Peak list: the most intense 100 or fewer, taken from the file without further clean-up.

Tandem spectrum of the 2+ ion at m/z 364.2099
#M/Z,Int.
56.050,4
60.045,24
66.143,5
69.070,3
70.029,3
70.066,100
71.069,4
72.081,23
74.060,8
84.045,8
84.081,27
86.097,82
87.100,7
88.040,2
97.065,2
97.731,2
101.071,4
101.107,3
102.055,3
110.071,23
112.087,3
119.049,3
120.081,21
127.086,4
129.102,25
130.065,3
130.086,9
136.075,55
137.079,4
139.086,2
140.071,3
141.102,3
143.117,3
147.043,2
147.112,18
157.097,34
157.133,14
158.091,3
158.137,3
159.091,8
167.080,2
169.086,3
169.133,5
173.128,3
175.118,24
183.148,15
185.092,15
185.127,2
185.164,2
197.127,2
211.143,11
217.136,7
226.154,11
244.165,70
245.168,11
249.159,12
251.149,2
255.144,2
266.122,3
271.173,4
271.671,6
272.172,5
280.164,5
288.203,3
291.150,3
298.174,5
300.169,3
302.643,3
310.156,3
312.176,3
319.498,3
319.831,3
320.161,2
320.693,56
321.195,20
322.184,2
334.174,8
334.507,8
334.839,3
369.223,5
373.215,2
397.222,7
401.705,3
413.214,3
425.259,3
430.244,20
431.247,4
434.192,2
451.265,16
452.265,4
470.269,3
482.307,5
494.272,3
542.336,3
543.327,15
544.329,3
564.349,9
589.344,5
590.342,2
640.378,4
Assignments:
m/z 70.07: imm(P)
m/z 86.10: imm(L/I)
m/z 320.69: y6++
m/z 157.10: a2
m/z 60.05: a1
m/z 175.12: y1
m/z 321.20: y6++ isotope
m/z 430.24: y4
m/z 543.33: y5
m/z 183.15: int PL-CO
m/z 185.09: b2
m/z 211.14: int PL
m/z 87.10: imm(L/I) isotope
m/z 280.16: b3-H2O
m/z 298.17: b3
m/z 431.25: y4 isotope
m/z 71.07: imm(P) isotope
m/z 640.38: y6
m/z 544.33: y5 isotope
m/z 112.09: imm(R-NH3)
m/z 413.21: y4-NH3
m/z 158.09: y1-NH3
m/z 312.18: y6-NH3++
m/z 167.08: b2-H2O
Peptide candidates:
1) SPLSPAR: 80%
Neutral mass: 726.405 Da

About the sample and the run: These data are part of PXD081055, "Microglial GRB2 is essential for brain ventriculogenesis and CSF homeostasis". organism=Mus musculus. Experimental condition: material: whole brain; genotype: wild type (Grb2 fl/fl control). The peptides come from proteins digested with trypsin. Precursors were fragmented using HCD; instrument: Q Exactive Plus.